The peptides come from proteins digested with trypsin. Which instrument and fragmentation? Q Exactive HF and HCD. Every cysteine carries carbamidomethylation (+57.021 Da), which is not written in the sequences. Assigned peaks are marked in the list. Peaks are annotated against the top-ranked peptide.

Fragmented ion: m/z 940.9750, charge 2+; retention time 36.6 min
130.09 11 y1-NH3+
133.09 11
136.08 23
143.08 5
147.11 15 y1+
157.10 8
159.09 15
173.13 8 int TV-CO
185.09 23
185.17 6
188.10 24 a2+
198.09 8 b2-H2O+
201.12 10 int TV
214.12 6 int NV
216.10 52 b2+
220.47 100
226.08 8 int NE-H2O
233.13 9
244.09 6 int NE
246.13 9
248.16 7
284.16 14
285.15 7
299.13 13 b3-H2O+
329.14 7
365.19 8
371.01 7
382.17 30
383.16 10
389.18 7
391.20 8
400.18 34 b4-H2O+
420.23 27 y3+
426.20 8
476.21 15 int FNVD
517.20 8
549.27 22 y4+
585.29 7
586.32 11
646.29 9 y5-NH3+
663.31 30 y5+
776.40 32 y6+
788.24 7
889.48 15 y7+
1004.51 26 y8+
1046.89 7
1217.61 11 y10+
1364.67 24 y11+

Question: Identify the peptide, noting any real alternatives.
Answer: NTTTVFNVDILNECIK
Posterior probability: 99%